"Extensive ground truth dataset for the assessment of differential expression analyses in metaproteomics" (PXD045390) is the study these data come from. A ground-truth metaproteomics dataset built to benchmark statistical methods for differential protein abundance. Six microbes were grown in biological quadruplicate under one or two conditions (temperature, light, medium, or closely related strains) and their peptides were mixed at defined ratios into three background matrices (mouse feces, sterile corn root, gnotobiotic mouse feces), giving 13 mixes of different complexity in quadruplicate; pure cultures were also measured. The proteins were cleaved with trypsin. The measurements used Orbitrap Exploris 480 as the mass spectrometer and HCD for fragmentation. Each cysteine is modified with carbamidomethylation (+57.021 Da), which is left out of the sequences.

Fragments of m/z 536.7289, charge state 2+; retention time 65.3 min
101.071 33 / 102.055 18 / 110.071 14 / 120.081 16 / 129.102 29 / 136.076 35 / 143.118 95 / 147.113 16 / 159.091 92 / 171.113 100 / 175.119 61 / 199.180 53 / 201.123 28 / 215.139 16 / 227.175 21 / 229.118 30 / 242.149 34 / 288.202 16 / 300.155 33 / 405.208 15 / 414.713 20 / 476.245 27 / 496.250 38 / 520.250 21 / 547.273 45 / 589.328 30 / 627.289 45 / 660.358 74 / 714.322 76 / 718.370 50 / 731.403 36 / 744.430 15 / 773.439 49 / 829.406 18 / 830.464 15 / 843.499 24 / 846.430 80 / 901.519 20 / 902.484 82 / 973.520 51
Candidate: GDWSMSAYR
Chance of being right: 99%
PTMs: none | Molecular formula: C46H65N13O15S | Theoretical neutral mass: 1071.4444 Da | Explained intensity: 22% | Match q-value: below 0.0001 | Residues the ladder does not order: G1-W3, S6-Y8
Fragment matches: y(1) (175.119), y(4) (496.250), y(5) (627.289), y(6) (714.322), Y immonium (136.076), W immonium (159.091)
Probable second peptide in the scan: VAELIEEAAK (2+), giving y(1) (147.113), b(2) (171.113), b(3) (300.155), y(5) (547.273), y(6) (660.358), y(7) (773.439), y(8) (902.484), y(9) (973.520)